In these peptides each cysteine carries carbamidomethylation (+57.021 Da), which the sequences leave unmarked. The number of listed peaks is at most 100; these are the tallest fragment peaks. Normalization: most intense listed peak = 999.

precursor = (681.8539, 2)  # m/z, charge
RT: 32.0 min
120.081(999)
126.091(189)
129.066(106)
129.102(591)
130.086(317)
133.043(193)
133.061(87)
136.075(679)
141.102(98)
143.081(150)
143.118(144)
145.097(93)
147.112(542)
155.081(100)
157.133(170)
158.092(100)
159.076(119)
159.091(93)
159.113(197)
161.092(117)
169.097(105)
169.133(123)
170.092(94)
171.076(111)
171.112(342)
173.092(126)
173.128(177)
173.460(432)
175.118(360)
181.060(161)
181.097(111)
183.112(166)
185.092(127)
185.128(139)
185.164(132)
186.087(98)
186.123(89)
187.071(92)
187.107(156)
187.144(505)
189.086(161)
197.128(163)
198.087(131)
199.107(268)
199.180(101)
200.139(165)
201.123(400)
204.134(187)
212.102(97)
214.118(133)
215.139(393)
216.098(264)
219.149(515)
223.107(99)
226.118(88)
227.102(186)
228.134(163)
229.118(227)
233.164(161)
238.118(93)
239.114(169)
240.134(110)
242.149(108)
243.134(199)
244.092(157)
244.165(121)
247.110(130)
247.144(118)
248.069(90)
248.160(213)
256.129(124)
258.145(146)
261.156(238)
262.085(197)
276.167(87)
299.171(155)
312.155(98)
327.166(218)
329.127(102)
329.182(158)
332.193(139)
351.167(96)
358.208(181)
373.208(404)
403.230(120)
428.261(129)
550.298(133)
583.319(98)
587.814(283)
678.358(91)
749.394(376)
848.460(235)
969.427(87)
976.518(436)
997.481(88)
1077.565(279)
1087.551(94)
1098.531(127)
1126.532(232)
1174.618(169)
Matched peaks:
m/z 147.112: y_1
m/z 204.134: y_2
m/z 261.156: y_3
m/z 332.193: y_4
m/z 403.230: y_5
m/z 550.298: y_6
m/z 678.358: y_7
m/z 749.394: y_8
m/z 848.460: y_9
m/z 976.518: y_11
m/z 1077.565: y_12
m/z 1174.618: y_13
m/z 587.814: y_13(2+)
m/z 189.086: b_2
m/z 129.102: y_1-H2O
m/z 130.086: y_1-NH3
m/z 186.123: y_2-H2O
m/z 187.107: y_2-NH3
m/z 171.076: b_2-H2O
m/z 161.092: a_2
m/z 258.145: a_3
m/z 186.087: AGG internal
m/z 228.134: GAV internal
m/z 238.118: PTG-H2O internal
m/z 242.149: AVA internal
m/z 256.129: PTG internal
m/z 299.171: VAQ internal
m/z 327.166: PTGA internal
m/z 329.182: TGAV internal
m/z 120.081: immonium F
Sequences that fit: {"STPTGAVAQFAAGGK": "almost certain"}
Calculated mass: 1361.6939 Da
Precursor mass error: -0.5 ppm
Matched intensity: 36%
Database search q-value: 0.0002
Residues the ladder does not order: S1-T2, G5-A6

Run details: The protein sample was treated with trypsin for digestion. Instrument: Orbitrap Fusion, HCD.